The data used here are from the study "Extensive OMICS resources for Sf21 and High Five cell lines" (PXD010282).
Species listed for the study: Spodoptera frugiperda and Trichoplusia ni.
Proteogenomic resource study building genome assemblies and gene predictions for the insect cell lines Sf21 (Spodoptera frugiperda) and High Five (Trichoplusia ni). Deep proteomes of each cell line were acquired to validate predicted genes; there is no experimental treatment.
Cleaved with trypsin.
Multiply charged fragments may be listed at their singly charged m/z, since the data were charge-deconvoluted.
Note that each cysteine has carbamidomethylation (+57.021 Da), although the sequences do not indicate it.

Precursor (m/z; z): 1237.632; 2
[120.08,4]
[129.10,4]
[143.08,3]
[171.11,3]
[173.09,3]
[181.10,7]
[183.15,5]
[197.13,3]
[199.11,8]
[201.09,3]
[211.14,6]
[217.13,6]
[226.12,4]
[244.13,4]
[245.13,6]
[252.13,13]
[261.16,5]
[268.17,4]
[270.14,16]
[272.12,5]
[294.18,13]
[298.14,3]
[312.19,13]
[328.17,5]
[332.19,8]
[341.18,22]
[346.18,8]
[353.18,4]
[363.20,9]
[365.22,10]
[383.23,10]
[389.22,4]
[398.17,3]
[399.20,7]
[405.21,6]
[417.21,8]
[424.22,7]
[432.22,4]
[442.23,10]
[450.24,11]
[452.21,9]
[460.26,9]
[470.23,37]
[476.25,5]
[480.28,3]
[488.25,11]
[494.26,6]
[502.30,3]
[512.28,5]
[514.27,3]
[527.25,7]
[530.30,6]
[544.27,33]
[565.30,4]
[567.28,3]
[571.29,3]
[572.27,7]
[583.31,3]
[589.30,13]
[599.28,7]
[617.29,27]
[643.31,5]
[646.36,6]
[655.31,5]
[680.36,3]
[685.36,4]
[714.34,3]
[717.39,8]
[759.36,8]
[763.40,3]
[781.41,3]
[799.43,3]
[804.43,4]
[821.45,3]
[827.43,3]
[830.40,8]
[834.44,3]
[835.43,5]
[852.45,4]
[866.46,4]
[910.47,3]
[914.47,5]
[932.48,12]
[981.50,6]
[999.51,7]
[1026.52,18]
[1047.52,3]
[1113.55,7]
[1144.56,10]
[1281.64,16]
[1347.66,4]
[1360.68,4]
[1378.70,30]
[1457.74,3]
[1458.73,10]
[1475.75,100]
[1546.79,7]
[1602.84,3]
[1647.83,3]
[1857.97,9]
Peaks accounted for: 1475.75 [y15] | 470.23 [PTAAE internal] | 544.27 [y5] | 1378.70 [y14] | 617.29 [b6] | 341.18 [PTAA internal] | 1026.52 [y10] | 270.14 [PTA internal] | 1281.64 [y13] | 589.30 [a6] | 252.13 [PTA-H2O internal] | 312.19 [PLT internal] | 294.18 [PLT-H2O internal] | 488.25 [b5] | 450.24 [PPPAS internal] | 383.23 [PLTA internal] | 1458.73 [y15-NH3] | 460.26 [a5] | 1857.97 [y19] | 363.20 [APPP internal] | 332.19 [y3] | 417.21 [b4] | 830.40 [y8] | 346.18 [b3] | 199.11 [PT internal] | 759.36 [y7] | 599.28 [b6-H2O] | 999.51 [b10] | 527.25 [y5-NH3] | 1546.79 [y16] | 1113.55 [y11] | 181.10 [PT-H2O internal] | 399.20 [b4-H2O] | 217.13 [a2] | 245.13 [b2] | 981.50 [b10-H2O] | 211.14 [PL internal] | 183.15 [PL-CO internal] | 655.31 [y6-NH3] | 261.16 [y2] | 328.17 [b3-H2O] | 272.12 [AAE internal] | 353.18 [PPAS internal] | 120.08 [immonium F] | 226.12 [QP internal] | 1360.68 [y14-H2O] | 389.22 [a4] | 268.17 [PVA internal] | 244.13 [y2-NH3] | 129.10 [y1-H2O] | 298.14 [AEP internal] | 480.28 [PLTAP internal] | 1457.74 [y15-H2O] | 398.17 [PDAN internal] | 910.47 [b9-H2O] | 201.09 [AE internal] | 173.09 [TA internal] | 1647.83 [y17] | 567.28 [PTAAEP internal] | 827.43 [b8] | 171.11 [VA internal] | 799.43 [a8] | 714.34 [b7] | 143.08 [AA internal] | 197.13 [PV internal]
Interpretation: FPTAAEPLTAPPPASPVASQPDANK (prob. 0.99)
Mods: none | Formula: C111H172N28O36 | Share of listed intensity explained: 78% | Backbone bonds with an ion: 18 of 24 | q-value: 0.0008 | From protein: Host cell factor 1 (LOC118270951, A0A2H1WX93) | Taxon: Spodoptera frugiperda | Residues whose order the peaks leave open: F1-P2, P13-A14, P16-V17, S19-Q20, P21-D22, N24-K25